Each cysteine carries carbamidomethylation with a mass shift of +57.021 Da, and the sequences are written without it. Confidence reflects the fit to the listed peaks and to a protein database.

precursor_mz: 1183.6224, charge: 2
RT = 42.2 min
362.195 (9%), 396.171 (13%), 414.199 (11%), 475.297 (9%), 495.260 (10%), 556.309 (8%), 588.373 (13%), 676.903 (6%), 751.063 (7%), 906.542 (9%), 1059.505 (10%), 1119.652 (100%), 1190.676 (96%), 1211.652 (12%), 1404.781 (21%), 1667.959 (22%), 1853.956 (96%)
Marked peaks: [(588.373, "y5"), (1119.652, "y10"), (1190.676, "y11 +A"), (1853.956, "y17"), (414.199, "b5"), (495.260, "b6-H2O")]
Putative IDs: {"EGVAGVADTYNVAPFSSILLQSK": "60%", "anything else": "40%"}
Neutral mass: 2365.230 Da

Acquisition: Species sampled: Arabidopsis thaliana. The study asks how loss of ABC1 atypical kinases changes the protein composition of chloroplast plastoglobules and thylakoids in Arabidopsis. Wild type and null mutants abc1k1, abc1k3 and abc1k6 were grown on soil, and plastoglobule and thylakoid proteins were separated on two gels (biological replicates). Each lane was cut into gel slices and analysed by label-free LC-MS/MS. Recorded for this sample: strain: Col-0; time: 2.5 weeks growth; medium: soil, 16 hour photoperiod. The digesting enzyme was trypsin. Instrument | Q Exactive.